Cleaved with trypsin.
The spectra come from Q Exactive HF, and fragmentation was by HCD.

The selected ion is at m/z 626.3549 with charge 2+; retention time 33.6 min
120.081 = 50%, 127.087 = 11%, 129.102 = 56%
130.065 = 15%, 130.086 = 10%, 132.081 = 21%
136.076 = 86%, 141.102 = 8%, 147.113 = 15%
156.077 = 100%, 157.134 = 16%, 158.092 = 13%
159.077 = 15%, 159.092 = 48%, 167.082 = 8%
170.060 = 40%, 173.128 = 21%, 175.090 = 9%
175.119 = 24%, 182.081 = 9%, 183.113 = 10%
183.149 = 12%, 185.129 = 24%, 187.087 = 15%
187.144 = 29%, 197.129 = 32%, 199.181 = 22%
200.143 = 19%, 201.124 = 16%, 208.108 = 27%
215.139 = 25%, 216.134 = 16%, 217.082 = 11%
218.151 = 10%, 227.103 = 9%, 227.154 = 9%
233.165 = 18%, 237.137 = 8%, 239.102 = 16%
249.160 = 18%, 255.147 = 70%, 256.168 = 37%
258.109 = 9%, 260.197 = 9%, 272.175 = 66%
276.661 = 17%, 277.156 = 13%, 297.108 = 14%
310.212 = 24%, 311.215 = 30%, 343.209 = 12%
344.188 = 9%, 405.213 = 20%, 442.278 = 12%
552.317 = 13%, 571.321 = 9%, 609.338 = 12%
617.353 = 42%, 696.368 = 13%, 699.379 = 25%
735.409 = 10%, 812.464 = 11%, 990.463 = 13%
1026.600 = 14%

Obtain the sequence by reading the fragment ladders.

With m/z 626.3549 and charge 2+, the precursor has a neutral mass of 1250.695 Da.

Series: y; read from: C-terminus; start: water plus a proton (19.018):
y1 175.119: +156.101 = R
y2 272.175: +97.056 = P
y3 343.209: +71.034 = A
y4 442.278: +99.069 = V
y5 571.321: +129.043 = E
y6 699.379: +128.058 = Q
y7 812.464: +113.085 = L/I
y9 1026.600: +214.136 = a gap (could be L/I + T, in either order)
The gap from the last y ion to the whole peptide (MH+) is 225.10, which corresponds to a gap (could be P + Q, in either order)

The steps fix <gap 225.10><gap 214.136>LQEVAPR, where a mass stands for residues that they leave open. L = Leu or Ile.

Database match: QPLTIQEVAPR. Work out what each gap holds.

Gap 225.10 -> QP (225.111)
Gap 214.136 -> LT (214.132)
The whole peptide comes to 1250.698 Da, against 1250.695 measured.

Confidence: very high, 99%
Assigned peaks:
175.119 y1
272.175 y2
343.209 y3
442.278 y4
571.321 y5
699.379 y6
812.464 y7
1026.600 y9
158.092 y1-NH3
255.147 y2-NH3
277.156 y5-H2O 2+
208.108 b2-H2O
617.353 parent-H2O 2+